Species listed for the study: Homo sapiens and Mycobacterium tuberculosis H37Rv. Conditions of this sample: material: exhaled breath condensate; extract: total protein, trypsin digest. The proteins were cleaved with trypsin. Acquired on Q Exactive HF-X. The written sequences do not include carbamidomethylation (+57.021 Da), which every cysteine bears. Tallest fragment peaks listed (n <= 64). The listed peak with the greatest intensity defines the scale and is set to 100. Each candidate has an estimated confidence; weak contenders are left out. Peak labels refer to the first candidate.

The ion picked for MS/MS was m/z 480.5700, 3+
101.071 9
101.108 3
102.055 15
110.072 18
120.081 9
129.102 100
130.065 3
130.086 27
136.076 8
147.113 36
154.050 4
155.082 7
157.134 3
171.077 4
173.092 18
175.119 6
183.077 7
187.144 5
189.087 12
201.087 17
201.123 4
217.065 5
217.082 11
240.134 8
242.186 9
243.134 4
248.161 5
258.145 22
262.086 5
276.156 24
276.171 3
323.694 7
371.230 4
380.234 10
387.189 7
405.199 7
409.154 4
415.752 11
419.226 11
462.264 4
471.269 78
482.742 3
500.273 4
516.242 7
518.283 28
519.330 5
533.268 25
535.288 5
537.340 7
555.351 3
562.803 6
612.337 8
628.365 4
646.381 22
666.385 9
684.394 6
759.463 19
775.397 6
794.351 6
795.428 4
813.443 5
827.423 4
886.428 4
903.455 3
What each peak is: 101.071: imm. Q, 101.108: imm. K, 102.055: imm. E, 120.081: imm. F, 129.102: y1-H2O, 130.086: y1-NH3, 147.113: y1, 173.092: y3-NH3^2, 248.161: y2, 262.086: b2, 409.154: b3, 419.226: y4, 516.242: y5-NH3, 533.268: y5, 775.397: y7, 794.351: b6, 886.428: y8-NH3, 903.455: y8
Likeliest peptide: M(ox)NFKQELNGNTK [0.99]
Mods: oxidation on M1; Chemical formula: C60H98N18O21S; Bond coverage: 9 of 11; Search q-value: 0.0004; Source protein: Apolipoprotein B-100 (APOB, P04114); Organism: Homo sapiens; Stretches of unproven order: M1-N2, G9-N10